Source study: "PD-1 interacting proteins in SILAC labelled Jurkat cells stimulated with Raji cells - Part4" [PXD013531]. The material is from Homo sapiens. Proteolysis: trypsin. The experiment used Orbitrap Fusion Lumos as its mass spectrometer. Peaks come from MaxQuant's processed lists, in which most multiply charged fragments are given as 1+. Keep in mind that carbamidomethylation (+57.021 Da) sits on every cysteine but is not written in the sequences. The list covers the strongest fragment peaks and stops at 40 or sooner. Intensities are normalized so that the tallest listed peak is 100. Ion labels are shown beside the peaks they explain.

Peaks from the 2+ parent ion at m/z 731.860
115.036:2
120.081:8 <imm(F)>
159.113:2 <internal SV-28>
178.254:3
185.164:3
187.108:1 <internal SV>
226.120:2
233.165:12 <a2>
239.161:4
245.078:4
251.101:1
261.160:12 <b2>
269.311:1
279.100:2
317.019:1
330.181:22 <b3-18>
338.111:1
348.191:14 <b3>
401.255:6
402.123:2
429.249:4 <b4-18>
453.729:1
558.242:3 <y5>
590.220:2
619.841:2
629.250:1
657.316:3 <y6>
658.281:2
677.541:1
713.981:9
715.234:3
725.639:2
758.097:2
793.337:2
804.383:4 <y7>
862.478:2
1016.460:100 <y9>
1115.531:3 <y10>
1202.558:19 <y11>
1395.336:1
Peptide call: LFSVPDFVGDACK[Label:13C(6)15N(2)], secure
Chemical formula: C60[13C]6H99N13[15N]2O20S
Cleavages seen: 6 of 12
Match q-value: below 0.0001
Organism: Homo sapiens
Observed mass: 1461.705 Da
Order not shown by the fragments: L1-F2, P5-D6, G9-K13